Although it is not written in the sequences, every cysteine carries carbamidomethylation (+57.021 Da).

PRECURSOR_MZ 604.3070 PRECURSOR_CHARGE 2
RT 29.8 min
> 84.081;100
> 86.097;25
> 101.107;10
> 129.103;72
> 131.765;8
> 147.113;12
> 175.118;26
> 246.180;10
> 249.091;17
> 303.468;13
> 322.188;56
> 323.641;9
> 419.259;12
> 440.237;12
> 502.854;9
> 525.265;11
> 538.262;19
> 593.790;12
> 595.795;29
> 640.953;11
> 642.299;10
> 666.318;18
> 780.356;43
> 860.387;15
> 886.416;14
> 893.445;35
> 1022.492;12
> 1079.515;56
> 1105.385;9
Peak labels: 175.12: y1 | 322.19: y2 | 538.26: y4 | 666.32: y5 | 780.36: y6 | 893.45: y7 | 1022.49: y8 | 1079.52: y9 | 886.42: b8 | 525.27: b5-NH3 | 101.11: a1 | 595.80: p-NH3²⁺ | 84.08: immonium K-NH3 | 86.10: immonium L/I
Potential peptides:
1. KGEINQSEFR | very strong
Modifications: none; Formula: C51H82N16O18; Calculated monoisotopic mass: 1206.5993 Da; Matched intensity: 66%; Source protein: YugS (BATR1942_13485, A0ABN3ZC52); Residues: 194-203; Precursor neutral mass: 1206.599 Da; Stretches of unproven order: S7-E8

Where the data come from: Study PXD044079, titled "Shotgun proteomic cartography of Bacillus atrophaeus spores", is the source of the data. Source organism: Bacillus atrophaeus ATCC 9372. Experimental condition: strain: ATCC 9372; material: spores; extract: SDS-PAGE single band, trypsin digest. Protein cleavage by trypsin. Measured on Q Exactive HF.